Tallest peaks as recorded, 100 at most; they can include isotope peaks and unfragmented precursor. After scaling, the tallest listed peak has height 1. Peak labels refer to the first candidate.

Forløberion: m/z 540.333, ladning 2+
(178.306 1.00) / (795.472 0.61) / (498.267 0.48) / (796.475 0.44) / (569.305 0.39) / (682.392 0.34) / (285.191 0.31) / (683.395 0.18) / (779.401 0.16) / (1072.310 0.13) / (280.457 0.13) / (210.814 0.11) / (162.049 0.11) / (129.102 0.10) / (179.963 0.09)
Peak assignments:
- 682.392: y6+
- 795.472: y7+ +I
- 285.191: b3+ +GKV
- 129.102: y1-H2O+
- 683.395: y6+ iso1
- 796.475: y7+ iso1
Best match: GKVIGIDHIK (about even, 60%)

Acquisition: Species: Homo sapiens. The sample: material: cells; strain: AGS gastric cancer cell line; extract: 3-10 kDa ultrafiltration fraction. The protease used was trypsin. Fragmentation by HCD; spectra measured on Orbitrap Fusion Lumos.